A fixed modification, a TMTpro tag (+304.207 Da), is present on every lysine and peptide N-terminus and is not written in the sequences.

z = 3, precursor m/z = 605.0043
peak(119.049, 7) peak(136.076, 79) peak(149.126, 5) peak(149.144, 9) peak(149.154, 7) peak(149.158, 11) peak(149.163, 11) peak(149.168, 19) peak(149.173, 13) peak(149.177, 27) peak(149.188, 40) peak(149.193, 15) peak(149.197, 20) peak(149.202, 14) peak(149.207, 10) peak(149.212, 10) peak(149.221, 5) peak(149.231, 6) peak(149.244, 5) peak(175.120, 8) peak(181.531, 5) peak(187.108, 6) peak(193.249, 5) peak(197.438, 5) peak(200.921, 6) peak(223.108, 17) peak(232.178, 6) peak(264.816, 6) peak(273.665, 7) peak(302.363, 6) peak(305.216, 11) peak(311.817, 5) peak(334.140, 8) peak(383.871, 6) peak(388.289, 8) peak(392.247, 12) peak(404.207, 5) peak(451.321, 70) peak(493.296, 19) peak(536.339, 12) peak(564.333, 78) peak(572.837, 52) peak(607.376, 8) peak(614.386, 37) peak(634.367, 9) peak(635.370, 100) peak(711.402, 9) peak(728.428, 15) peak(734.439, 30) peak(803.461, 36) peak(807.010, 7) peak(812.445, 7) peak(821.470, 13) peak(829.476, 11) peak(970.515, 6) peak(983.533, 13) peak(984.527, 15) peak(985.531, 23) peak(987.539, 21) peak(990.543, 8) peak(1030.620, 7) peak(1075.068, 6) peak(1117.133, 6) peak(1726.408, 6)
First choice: STAAVSYTNYK
ID confidence: near certain
Modified residues: only the fixed ones | Calculated monoisotopic mass: 1811.9915 Da | Error: -0.2 ppm | Bond coverage: 10 of 10 | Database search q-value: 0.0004 | Protein: Disks large-associated protein 2 (Dlgap2, Q8BJ42) | Residues: 604-614 | Organism: Mus musculus | Order not fixed by the main ion series: none
Peak identities:
peak(119.049, 7)(unassigned) peak(136.076, 79)(imm(Y)) peak(149.126, 5)(unassigned) peak(149.144, 9)(unassigned) peak(149.154, 7)(unassigned) peak(149.158, 11)(unassigned) peak(149.163, 11)(unassigned) peak(149.168, 19)(unassigned) peak(149.173, 13)(unassigned) peak(149.177, 27)(unassigned) peak(149.188, 40)(unassigned) peak(149.193, 15)(unassigned) peak(149.197, 20)(unassigned) peak(149.202, 14)(unassigned) peak(149.207, 10)(unassigned) peak(149.212, 10)(unassigned) peak(149.221, 5)(unassigned) peak(149.231, 6)(unassigned) peak(149.244, 5)(unassigned) peak(175.120, 8)(unassigned) peak(181.531, 5)(unassigned) peak(187.108, 6)(int VS) peak(193.249, 5)(unassigned) peak(197.438, 5)(unassigned) peak(200.921, 6)(unassigned) peak(223.108, 17)(unassigned) peak(232.178, 6)(unassigned) peak(264.816, 6)(unassigned) peak(273.665, 7)(unassigned) peak(302.363, 6)(unassigned) peak(305.216, 11)(cleaved tag) peak(311.817, 5)(unassigned) peak(334.140, 8)(unassigned) peak(383.871, 6)(unassigned) peak(388.289, 8)(unassigned) peak(392.247, 12)(b1+) peak(404.207, 5)(unassigned) peak(451.321, 70)(y1+) peak(493.296, 19)(b2+) peak(536.339, 12)(a3+) peak(564.333, 78)(b3+) peak(572.837, 52)(unassigned) peak(607.376, 8)(a4+) peak(614.386, 37)(y2+) peak(634.367, 9)(unassigned) peak(635.370, 100)(b4+) peak(711.402, 9)(y3-NH3+) peak(728.428, 15)(y3+) peak(734.439, 30)(b5+) peak(803.461, 36)(b6-H2O+) peak(807.010, 7)(unassigned) peak(812.445, 7)(y4-NH3+) peak(821.470, 13)(b6+) peak(829.476, 11)(y4+) peak(970.515, 6)(unassigned) peak(983.533, 13)(unassigned) peak(984.527, 15)(b7+) peak(985.531, 23)(unassigned) peak(987.539, 21)(unassigned) peak(990.543, 8)(unassigned) peak(1030.620, 7)(unassigned) peak(1075.068, 6)(unassigned) peak(1117.133, 6)(unassigned) peak(1726.408, 6)(unassigned)

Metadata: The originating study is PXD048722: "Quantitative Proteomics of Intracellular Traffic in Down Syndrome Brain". The sample was taken from Mus musculus. Proteolysis: trypsin. Data acquired on Orbitrap Fusion.